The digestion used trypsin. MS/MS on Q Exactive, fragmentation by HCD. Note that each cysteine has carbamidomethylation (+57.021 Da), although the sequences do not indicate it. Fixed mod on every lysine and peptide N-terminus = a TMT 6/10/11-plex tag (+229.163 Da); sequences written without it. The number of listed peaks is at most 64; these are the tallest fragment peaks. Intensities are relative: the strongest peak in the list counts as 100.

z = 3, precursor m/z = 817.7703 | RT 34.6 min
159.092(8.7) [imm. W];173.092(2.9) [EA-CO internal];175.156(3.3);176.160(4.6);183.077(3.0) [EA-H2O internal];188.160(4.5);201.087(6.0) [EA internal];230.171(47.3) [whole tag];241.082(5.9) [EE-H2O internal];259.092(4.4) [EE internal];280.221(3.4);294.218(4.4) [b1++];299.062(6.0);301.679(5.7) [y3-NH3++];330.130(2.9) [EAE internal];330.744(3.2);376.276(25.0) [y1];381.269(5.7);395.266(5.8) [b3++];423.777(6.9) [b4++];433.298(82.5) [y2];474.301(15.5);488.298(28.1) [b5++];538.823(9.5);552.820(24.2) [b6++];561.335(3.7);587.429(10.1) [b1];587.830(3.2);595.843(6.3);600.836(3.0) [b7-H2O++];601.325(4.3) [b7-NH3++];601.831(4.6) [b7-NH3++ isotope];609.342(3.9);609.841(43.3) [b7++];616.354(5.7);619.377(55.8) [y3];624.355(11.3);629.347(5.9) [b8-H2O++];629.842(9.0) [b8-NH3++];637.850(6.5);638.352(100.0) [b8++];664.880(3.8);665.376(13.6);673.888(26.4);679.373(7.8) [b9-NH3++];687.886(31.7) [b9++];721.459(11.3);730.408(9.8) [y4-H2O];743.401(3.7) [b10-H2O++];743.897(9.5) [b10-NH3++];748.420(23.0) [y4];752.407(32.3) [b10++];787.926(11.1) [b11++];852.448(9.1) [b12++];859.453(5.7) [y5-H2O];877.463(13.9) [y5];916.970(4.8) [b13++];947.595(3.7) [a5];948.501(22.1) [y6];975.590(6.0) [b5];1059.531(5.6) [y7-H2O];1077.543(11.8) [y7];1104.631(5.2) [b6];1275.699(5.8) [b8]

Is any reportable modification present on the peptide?
Modifications to report: none.

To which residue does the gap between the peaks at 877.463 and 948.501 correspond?
Gap: 71.038 | Match: alanine (A) | Residue mass: 71.037

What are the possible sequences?
1. KTTGEENGVEAEEWGK, probability 99%